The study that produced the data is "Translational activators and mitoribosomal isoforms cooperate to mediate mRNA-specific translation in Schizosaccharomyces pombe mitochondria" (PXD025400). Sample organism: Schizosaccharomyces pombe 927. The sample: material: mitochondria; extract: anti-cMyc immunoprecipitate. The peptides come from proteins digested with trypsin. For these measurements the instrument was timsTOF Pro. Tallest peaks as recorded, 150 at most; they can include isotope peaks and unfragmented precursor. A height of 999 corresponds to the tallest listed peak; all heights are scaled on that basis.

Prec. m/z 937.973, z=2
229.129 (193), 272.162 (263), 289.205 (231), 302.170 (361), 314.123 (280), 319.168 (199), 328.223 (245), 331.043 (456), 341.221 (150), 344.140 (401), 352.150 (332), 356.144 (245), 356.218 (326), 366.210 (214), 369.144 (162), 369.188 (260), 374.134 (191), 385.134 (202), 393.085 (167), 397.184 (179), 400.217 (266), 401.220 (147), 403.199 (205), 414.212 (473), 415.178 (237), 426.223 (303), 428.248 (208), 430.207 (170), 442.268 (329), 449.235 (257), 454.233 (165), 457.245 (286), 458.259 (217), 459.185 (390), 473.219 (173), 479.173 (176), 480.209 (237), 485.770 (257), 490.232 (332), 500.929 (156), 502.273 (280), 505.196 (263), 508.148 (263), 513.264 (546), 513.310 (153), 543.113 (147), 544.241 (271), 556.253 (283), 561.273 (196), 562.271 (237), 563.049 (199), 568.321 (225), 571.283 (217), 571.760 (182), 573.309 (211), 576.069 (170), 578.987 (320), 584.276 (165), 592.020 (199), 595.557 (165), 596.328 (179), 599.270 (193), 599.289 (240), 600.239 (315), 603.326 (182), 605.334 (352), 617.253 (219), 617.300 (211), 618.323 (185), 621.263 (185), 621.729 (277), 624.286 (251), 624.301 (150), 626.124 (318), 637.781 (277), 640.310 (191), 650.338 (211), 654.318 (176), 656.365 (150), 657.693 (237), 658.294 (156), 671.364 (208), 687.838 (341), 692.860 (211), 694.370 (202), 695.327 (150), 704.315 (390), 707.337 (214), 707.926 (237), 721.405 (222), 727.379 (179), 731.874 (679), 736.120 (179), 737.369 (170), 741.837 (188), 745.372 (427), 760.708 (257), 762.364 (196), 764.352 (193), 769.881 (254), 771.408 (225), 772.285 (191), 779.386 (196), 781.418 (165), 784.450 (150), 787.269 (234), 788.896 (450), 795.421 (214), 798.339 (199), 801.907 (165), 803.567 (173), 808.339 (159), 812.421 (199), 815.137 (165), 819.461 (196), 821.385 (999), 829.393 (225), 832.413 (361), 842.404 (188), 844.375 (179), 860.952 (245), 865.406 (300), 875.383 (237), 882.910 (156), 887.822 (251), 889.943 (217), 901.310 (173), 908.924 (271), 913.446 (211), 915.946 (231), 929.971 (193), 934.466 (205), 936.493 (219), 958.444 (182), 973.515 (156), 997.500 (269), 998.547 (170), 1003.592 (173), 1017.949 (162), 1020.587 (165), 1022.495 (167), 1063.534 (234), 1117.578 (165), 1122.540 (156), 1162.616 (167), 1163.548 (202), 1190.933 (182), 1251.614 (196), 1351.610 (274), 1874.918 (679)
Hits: {"WINPLETSLPYAPDMK": 0.90}
Elemental formula: C87H131N19O25S
Cleavages seen: 7 of 15
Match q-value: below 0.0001
Protein: Phospholipid:diacylglycerol acyltransferase (plh1, O94680)
Position in protein: 473-488
Organism: Schizosaccharomyces pombe
Stretches of unproven order: W1-N3, P4-L5, T7-S8, P10-Y11, P13-K16
Matched peaks: y4 = 490.232, y5 = 561.273, y7 = 821.385, y8 = 934.466, y10 = 1122.540, y11 = 1251.614, b3 = 414.212, y5-NH3 = 544.241, y11-H2O++ = 617.300, y14-H2O++ = 779.386, b3-NH3 = 397.184